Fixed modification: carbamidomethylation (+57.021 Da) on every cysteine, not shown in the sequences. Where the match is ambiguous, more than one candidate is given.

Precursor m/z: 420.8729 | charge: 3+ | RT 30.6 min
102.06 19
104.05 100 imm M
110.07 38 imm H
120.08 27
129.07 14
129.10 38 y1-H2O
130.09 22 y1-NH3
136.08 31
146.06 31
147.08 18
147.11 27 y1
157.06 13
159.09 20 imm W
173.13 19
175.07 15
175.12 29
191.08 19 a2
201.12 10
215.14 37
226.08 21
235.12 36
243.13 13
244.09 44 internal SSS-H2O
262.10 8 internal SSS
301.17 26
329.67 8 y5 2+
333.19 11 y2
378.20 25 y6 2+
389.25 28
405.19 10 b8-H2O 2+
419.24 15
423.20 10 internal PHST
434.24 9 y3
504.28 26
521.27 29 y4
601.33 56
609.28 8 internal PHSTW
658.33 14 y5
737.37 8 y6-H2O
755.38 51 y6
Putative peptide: MSSSLPHSTWK
Confidence: 99%
Elemental formula: C55H85N15O17S; Monoisotopic mass: 1259.5969 Da; Precursor error: +0.0 ppm; Intensity explained: 51%; Bond coverage: 6 of 10; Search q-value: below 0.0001; Measured neutral mass: 1259.597 Da

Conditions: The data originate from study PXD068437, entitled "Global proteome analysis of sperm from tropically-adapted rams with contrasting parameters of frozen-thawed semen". Origin (species): Ovis aries. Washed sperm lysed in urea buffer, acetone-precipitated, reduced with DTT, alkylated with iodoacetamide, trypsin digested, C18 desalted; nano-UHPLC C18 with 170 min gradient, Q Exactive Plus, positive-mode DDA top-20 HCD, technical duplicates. Experimental condition: strain: hair sheep. The proteins were cleaved with trypsin. MS instrument: Q Exactive Plus.